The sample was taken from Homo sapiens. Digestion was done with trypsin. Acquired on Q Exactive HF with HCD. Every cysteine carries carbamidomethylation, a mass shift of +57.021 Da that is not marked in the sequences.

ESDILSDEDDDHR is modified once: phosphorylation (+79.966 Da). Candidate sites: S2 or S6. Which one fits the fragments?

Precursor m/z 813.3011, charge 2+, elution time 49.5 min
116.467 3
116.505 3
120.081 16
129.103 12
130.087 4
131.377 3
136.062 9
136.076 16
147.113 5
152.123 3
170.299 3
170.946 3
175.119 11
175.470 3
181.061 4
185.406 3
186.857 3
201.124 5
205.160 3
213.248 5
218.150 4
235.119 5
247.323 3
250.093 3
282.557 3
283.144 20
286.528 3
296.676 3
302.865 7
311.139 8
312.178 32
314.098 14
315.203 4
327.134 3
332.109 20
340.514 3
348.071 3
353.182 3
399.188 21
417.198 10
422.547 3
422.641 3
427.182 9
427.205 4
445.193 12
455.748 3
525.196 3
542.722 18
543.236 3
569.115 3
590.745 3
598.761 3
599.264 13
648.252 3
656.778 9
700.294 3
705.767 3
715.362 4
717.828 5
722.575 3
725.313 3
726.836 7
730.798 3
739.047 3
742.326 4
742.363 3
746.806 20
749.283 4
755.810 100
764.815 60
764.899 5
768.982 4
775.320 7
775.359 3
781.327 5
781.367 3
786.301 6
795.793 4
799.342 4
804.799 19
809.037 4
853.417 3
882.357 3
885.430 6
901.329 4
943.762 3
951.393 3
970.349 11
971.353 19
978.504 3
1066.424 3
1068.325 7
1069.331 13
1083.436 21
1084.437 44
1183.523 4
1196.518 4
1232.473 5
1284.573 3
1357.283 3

The evidence from b3 at 332.109, b4 at 445.193 and y8 at 1068.325 fits S6 and not S2. The modified residue is S6: ESDILS(ph)DEDDDHR.

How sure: 0.99
Ion assignments: y1 175.119 | y2 312.178 | y3 427.205 | y6 786.301 | y7 901.329 | y8 1068.325 | b3 332.109 | b4 445.193 | y8-H3PO4 970.349 | y9-H3PO4 1083.436 | y10-H3PO4 1196.518 | y10-H3PO4^2+ 598.761 | b3-H2O 314.098 | b4-H2O 427.182 | b7-H3PO4 742.326 | a4 417.198